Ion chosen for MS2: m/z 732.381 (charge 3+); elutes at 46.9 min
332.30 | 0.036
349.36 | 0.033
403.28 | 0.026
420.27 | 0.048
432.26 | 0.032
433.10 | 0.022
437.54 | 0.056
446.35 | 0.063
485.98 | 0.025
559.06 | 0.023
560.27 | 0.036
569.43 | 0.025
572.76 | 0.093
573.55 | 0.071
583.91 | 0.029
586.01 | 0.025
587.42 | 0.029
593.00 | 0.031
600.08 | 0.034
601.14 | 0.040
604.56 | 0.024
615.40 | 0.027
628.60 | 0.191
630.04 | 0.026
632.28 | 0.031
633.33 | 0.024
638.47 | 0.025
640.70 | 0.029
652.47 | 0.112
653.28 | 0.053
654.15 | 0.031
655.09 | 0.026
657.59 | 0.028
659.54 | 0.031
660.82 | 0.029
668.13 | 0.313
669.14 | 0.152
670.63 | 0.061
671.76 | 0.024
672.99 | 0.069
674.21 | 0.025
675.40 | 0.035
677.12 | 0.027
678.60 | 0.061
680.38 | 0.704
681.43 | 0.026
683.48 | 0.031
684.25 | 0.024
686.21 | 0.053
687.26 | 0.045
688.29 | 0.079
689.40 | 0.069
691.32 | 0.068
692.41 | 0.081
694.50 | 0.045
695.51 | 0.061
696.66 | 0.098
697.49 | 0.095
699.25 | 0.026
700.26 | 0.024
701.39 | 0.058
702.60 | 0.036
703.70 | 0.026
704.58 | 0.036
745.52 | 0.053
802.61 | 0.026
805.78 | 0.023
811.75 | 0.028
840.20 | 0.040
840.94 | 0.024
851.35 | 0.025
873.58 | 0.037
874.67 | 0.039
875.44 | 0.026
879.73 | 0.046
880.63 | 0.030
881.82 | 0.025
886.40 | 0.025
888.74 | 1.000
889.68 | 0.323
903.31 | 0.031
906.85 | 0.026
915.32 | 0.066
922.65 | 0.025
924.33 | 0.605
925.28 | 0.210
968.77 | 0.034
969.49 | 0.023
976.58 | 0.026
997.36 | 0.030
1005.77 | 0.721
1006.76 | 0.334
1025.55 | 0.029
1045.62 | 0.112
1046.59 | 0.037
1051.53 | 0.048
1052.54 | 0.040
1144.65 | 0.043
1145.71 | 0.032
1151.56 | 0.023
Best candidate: (cam)-KYAPGYNAEVGDKWIWLK
Estimated probability: 75%
Not ruled out: K(cam)YAPGYNAEVGDKWIWLK, 15%
Localization is not certain.
Source protein: NADH dehydrogenase [ubiquinone] 1 alpha subcomplex subunit 10, mitochondrial (Ndufa10, Q99LC3)
Protein positions: 338-355
Organism: Mus musculus
Assignments, taking the likeliest candidate:
- y15^2, 888.74
- y17^2, 1005.77
- y16^2, 924.33
- y10-H2O^2, 628.60
- y8, 1045.62
- y9^2, 572.76
- y3, 446.35
- y5, 745.52
- b9, 1051.53
- b3, 420.27
- y9, 1144.65
- b9 iso1, 1052.54
- y8 iso1, 1046.59
- y6, 873.58
- y9 iso1, 1145.71
- b7, 851.35

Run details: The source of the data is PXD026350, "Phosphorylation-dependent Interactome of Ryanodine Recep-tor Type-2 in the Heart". Sample source (organism): Mus musculus. For digestion, trypsin was used. Mass spectrometer: LTQ Orbitrap Discovery. Fragmentation method: CID. Fragment tolerance: 0.5 m/z.